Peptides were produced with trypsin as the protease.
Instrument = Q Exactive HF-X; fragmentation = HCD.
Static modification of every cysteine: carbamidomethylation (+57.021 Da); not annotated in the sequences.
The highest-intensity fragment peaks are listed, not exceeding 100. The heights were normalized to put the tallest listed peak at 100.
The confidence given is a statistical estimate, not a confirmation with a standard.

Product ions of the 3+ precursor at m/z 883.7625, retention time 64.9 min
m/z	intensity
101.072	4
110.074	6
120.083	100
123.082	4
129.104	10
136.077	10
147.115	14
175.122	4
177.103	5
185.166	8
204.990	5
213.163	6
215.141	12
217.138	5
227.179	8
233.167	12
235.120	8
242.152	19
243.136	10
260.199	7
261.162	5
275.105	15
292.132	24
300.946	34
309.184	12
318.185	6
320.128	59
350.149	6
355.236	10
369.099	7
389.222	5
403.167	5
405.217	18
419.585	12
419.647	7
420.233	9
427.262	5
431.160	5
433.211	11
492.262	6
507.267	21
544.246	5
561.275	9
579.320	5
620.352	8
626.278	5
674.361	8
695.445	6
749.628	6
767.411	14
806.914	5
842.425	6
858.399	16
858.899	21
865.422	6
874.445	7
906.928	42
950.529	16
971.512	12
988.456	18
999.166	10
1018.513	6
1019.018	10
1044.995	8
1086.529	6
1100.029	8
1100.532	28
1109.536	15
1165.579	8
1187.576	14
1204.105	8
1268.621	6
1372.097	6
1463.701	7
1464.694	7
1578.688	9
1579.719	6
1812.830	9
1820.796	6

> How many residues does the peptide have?
Peptide length = 22 residues.

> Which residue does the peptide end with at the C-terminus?
K, lysine.

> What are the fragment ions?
{"147.115": "y1 +K", "260.199": "y2 +L", "420.233": "y3 +C", "507.267": "y4 +S", "620.352": "y5 +I", "767.411": "y6 +F", "971.512": "y8 +GF", "1086.529": "y9 +D", "1187.576": "y10 +T", "1463.701": "y12 +FE", "858.399": "y14(2+) +HD", "1812.830": "y15 +P", "906.928": "y15(2+)", "988.456": "y16(2+) +Y", "1044.995": "y17(2+) +I", "1165.579": "y19(2+) +IQ", "320.128": "b3 +N(deam)GF", "433.211": "b4 +I", "561.275": "b5 +Q", "674.361": "b6 +I", "129.104": "y1-H2O", "1100.029": "y18-H2O(2+)", "1100.532": "y18-NH3(2+)", "544.246": "b5-NH3", "292.132": "a3", "405.217": "a4", "233.167": "int. FI-CO", "235.120": "int. PH", "242.152": "int. IQ", "261.162": "int. FI", "318.185": "int. GFI", "350.149": "int. PHD", "355.236": "int. IQI", "389.222": "int. FIQ", "101.072": "imm. Q", "110.074": "imm. H", "120.083": "imm. F", "136.077": "imm. Y", "858.899": "y14(2+)+i", "1464.694": "y12+i"}

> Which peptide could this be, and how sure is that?
N(deam)GFIQIYPHDFETDGFFISCLK, 0.95

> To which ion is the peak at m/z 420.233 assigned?
The peak at m/z 420.233 is the ion y3, which here means the last 3 residues (CLK), charge 1+.

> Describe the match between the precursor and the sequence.
The error is +15.1 ppm relative to the theoretical m/z of 883.7492.

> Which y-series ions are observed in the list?
y1, y2, y3, y4, y5, y6, y8, y9, y10, y12, y14, y15, y16, y17 and y19.

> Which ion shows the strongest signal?
m/z 120.083 represents imm. F, namely the immonium ion of phenylalanine.